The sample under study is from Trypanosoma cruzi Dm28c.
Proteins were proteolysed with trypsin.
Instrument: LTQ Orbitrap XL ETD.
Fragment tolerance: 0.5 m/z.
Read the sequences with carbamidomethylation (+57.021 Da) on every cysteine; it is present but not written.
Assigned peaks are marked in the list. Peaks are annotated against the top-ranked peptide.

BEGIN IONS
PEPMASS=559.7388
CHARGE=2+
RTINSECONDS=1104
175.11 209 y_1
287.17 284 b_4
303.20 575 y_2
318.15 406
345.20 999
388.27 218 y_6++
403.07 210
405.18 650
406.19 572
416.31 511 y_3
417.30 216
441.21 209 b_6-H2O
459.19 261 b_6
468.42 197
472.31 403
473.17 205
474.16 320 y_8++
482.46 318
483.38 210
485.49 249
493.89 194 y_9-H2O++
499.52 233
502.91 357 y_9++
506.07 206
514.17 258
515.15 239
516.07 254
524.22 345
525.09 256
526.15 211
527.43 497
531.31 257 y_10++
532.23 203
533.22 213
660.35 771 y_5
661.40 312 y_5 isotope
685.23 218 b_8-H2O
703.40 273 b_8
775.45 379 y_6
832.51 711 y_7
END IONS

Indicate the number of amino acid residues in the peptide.
11 residues long.

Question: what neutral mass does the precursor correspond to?
With 1.00728 as the proton mass, (m/z − 1.00728) × 2 = 1117.463 Da.

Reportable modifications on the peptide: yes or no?
The answer is no.

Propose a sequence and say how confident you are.
GGGDGDDEIQR
Est. probability: 0.99

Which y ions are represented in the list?
y1, y2, y3, y5, y6, y7, y8, y9 and y10.

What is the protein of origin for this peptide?
Proteasome regulatory ATPase subunit 1 (TCDM_02535, V5B5X1), residues 291 to 301.

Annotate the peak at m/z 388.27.
m/z 388.27 = y_6++; the last 6 residues (DDEIQR), charge 2+.